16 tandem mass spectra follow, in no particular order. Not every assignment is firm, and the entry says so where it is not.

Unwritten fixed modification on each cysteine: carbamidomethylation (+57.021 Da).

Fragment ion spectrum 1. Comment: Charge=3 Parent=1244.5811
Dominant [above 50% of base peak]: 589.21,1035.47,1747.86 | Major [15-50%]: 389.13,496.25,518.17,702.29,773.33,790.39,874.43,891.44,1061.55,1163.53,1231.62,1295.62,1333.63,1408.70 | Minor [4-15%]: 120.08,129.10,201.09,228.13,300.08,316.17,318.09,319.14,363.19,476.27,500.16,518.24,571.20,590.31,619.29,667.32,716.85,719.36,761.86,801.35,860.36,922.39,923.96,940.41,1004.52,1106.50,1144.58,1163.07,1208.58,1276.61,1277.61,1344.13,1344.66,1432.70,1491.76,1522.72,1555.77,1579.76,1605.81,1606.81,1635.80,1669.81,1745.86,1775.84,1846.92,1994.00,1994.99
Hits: unidentified

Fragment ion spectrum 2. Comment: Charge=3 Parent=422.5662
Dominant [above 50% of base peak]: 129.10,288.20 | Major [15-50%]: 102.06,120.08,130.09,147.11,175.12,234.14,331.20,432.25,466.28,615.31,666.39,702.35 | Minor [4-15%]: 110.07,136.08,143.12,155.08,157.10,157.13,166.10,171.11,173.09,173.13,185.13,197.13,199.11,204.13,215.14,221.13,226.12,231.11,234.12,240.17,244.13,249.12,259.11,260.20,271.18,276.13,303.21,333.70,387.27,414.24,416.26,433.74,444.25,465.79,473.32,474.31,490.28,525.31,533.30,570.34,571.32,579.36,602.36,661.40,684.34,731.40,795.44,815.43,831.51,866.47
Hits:
1. [Acetyl]-DKLAESIYKR with an M+1 precursor: probable
Explained intensity: 21%
Fragment assignments:
175.12,y1
303.21,y2
466.28,y3
579.36,y4
666.39,y5
333.70,y5²⁺
795.44,y6
866.47,y7
433.74,y7²⁺
490.28,y8²⁺
102.06,Imm-E
136.08,Imm-Y

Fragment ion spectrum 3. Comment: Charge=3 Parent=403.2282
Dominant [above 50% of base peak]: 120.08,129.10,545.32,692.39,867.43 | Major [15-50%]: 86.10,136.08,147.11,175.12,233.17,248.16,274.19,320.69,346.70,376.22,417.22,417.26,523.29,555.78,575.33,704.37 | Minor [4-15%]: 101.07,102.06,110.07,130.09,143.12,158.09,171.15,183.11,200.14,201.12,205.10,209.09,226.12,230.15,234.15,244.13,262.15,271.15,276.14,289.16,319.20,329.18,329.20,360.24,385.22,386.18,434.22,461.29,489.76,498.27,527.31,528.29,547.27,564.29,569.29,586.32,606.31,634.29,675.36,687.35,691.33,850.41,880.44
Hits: none found

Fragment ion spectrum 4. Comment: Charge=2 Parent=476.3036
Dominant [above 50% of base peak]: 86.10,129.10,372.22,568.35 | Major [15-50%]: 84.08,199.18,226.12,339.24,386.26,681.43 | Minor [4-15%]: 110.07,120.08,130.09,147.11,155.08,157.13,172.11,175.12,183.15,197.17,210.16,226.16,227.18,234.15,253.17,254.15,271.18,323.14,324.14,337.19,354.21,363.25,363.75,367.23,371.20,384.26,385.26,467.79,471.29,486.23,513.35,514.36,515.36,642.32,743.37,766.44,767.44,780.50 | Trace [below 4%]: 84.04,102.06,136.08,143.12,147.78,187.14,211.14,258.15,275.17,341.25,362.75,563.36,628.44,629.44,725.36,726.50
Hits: no reliable match

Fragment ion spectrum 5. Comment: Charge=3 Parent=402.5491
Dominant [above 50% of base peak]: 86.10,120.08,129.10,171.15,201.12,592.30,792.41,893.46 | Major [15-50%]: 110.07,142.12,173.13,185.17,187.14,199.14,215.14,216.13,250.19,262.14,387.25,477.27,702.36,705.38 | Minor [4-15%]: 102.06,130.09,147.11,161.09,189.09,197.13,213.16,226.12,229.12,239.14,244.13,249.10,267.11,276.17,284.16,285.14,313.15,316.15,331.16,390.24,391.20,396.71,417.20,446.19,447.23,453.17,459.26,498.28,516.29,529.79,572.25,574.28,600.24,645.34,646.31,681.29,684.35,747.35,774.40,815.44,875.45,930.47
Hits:
1. FKN[Deamidated]LGFHVN[Deamidated]K: secure
Explained intensity: 32%
Fragment assignments:
147.11,y1
262.14,y2
645.34,y5
702.36,y6
815.44,y7
930.47,y8
529.79,y9²⁺
276.17,b2
391.20,b3
129.10,y1-H2O
130.09,y1-NH3
244.13,b4-NH3²⁺
86.10,Imm-L/I
110.07,Imm-H
120.08,Imm-F

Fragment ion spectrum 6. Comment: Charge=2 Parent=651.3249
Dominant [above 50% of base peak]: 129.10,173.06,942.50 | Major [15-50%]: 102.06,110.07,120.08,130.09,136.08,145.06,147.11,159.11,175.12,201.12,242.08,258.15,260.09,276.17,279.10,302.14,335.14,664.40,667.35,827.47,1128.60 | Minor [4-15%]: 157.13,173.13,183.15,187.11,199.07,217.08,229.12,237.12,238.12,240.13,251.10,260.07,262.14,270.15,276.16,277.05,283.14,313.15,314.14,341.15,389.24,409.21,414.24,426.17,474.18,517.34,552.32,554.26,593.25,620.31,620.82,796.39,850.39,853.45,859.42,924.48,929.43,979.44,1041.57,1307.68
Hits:
1. [Acetyl]-ESVDYFKIEK with an M+2 precursor: probable
Explained intensity: 48%
Fragment assignments:
147.11,y1
276.16,y2
389.24,y3
517.34,y4
664.40,y5
827.47,y6
414.24,y6²⁺
942.50,y7
1041.57,y8
1128.60,y9
129.10,y1-H2O
130.09,y1-NH3
258.15,y2-H2O
924.48,y7-H2O
302.14,int SVD
426.17,int DYF
552.32,int YFKI
554.26,int DYFK
102.06,Imm-E
120.08,Imm-F
136.08,Imm-Y

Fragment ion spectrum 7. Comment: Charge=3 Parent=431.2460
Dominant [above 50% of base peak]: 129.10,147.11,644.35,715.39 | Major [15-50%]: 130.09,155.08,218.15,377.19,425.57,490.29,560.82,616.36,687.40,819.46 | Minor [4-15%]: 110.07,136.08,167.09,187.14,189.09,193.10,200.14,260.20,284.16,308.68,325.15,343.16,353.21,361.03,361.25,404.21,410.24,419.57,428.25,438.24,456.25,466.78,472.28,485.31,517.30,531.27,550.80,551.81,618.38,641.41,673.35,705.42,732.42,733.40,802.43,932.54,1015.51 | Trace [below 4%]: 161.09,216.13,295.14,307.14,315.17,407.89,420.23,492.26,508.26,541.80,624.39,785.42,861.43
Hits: unidentified

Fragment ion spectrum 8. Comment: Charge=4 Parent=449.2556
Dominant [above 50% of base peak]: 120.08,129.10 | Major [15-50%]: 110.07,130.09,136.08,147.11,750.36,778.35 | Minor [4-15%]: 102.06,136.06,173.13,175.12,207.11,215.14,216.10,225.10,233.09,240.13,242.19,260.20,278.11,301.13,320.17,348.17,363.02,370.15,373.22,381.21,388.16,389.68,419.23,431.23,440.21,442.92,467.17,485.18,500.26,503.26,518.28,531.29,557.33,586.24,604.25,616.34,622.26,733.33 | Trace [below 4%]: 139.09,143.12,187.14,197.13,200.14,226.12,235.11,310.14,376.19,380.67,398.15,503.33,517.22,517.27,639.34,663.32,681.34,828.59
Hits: unknown

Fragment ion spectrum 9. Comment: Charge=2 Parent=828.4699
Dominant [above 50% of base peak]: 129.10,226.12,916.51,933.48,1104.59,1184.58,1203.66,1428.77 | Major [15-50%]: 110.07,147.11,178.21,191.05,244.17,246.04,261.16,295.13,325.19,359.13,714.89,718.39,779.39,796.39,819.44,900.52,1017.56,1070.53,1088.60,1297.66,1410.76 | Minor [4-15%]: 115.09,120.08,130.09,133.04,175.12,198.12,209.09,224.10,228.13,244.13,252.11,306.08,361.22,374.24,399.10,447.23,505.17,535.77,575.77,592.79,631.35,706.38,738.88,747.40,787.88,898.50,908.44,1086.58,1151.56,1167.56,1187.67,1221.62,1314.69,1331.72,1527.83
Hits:
1. KVALITY[Phospho]ISN[Deamidated]LLVK: probable
Explained intensity: 23%
Fragment assignments:
147.11,y1
1428.77,y12
714.89,y12²⁺
1527.83,y13
1184.58,b10
592.79,b10²⁺
1297.66,b11
1410.76,b12
129.10,y1-H2O
130.09,y1-NH3
706.38,y12-NH3²⁺
1167.56,b10-NH3

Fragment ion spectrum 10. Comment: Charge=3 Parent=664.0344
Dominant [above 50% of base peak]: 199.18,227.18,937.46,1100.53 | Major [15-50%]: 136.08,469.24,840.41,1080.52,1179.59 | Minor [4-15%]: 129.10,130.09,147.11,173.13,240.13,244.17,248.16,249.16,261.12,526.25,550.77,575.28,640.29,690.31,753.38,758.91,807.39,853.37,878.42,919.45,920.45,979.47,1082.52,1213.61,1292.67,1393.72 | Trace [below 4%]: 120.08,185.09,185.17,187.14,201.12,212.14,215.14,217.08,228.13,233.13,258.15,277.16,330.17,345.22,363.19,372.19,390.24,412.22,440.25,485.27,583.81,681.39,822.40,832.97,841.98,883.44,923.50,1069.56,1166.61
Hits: no confident match

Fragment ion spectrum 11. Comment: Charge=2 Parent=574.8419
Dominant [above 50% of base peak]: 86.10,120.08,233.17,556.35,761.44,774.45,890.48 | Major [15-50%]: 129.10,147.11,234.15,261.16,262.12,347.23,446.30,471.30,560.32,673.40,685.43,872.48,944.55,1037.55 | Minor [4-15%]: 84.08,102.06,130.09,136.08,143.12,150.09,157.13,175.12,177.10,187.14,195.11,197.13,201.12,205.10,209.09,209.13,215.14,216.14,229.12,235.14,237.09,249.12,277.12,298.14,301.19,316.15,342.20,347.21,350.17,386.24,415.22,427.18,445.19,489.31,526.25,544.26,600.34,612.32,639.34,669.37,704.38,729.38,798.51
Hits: not identified

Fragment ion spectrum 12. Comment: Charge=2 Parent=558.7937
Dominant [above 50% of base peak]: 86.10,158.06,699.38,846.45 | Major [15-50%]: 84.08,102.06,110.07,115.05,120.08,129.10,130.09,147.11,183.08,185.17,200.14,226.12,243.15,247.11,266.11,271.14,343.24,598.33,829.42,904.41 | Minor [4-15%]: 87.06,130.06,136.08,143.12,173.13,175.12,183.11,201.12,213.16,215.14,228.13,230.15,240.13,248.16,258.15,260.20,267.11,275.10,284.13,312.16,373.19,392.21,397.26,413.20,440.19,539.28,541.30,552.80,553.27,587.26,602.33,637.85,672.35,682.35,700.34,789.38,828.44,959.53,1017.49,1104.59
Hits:
1. [Acetyl]-NIFTSNHLK with an M+1 precursor: favoured
2. [Acetyl]-N[Deamidated]IFTSNHLK: outside chance
The 1 Da shift has two readings: isotope or deamidation.
Fragment assignments (best match):
147.11,y1
260.20,y2
397.26,y3
598.33,y5
699.38,y6
846.45,y7
959.53,y8
129.10,y1-H2O
130.09,y1-NH3
682.35,y6-NH3
828.44,y7-H2O
829.42,y7-NH3
440.19,int TSNH
84.08,Imm-K-NH3
86.10,Imm-L/I
87.06,Imm-N
110.07,Imm-H
120.08,Imm-F

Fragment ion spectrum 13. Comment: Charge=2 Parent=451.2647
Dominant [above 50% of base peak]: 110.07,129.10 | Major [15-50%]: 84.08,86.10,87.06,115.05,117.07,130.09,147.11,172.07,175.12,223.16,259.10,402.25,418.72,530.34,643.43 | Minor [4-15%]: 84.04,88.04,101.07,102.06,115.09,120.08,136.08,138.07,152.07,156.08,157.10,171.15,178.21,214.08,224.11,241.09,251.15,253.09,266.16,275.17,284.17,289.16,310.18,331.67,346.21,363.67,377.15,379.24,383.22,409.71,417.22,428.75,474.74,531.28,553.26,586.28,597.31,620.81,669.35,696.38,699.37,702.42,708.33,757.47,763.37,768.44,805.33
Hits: unknown

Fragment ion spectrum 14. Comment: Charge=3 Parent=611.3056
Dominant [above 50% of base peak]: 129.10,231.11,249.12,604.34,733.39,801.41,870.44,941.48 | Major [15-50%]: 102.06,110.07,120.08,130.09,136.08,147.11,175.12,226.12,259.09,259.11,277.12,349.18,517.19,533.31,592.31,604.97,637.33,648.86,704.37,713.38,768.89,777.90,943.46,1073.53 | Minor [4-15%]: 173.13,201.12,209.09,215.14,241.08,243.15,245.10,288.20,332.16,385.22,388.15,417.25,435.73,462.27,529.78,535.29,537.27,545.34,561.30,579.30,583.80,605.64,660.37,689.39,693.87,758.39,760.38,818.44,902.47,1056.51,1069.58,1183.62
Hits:
1. EFEELNKAHEAALSSR with an M+1 precursor: probable
Explained intensity: 63%
Fragment assignments:
175.12,y1
349.18,y3
462.27,y4
533.31,y5
604.34,y6
733.39,y7
870.44,y8
435.73,y8²⁺
941.48,y9
1069.58,y10
535.29,y10²⁺
1183.62,y11
592.31,y11²⁺
648.86,y12²⁺
713.38,y13²⁺
777.90,y14²⁺
277.12,b2
332.16,y3-NH3
583.80,y11-NH3²⁺
704.37,y13-H2O²⁺
768.89,y14-H2O²⁺
259.11,b2-H2O
388.15,b3-H2O
517.19,b4-H2O
943.46,b8-H2O
102.06,a1
249.12,a2
604.97,prec-H2O³⁺
173.13,int LS-CO
201.12,int LS
241.08,int EE-H2O
243.15,int NK
259.09,int EE
110.07,Imm-H
120.08,Imm-F

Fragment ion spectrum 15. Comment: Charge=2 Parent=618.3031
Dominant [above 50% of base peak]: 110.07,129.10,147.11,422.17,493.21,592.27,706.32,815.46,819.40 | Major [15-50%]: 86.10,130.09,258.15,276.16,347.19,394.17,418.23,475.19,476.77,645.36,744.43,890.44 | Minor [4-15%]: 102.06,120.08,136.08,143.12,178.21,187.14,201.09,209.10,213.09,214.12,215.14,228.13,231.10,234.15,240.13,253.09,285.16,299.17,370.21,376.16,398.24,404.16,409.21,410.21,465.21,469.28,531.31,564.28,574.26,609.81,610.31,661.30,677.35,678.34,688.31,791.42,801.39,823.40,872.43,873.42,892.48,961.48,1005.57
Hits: no confident match

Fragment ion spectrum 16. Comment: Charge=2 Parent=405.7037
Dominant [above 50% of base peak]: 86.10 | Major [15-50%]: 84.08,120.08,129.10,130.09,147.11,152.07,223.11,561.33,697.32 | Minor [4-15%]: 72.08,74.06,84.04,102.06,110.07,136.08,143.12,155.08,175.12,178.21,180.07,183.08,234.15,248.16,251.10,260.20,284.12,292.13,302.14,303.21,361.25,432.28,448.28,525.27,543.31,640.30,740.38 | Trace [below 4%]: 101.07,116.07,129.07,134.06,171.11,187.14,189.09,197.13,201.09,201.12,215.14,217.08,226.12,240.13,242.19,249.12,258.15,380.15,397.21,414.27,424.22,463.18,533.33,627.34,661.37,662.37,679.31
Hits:
1. IGN[Deamidated]QSYK: secure
Explained intensity: 47%
Fragment assignments:
147.11,y1
397.21,y3
525.27,y4
640.30,y5
697.32,y6
171.11,b2
129.10,y1-H2O
130.09,y1-NH3
679.31,y6-H2O
143.12,a2
258.15,a3
84.04,Imm-Q-NH3
84.08,Imm-K-NH3
86.10,Imm-L/I
101.07,Imm-Q
136.08,Imm-Y

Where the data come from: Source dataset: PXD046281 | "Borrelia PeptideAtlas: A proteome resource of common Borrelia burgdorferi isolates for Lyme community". Taxonomy: Borreliella burgdorferi. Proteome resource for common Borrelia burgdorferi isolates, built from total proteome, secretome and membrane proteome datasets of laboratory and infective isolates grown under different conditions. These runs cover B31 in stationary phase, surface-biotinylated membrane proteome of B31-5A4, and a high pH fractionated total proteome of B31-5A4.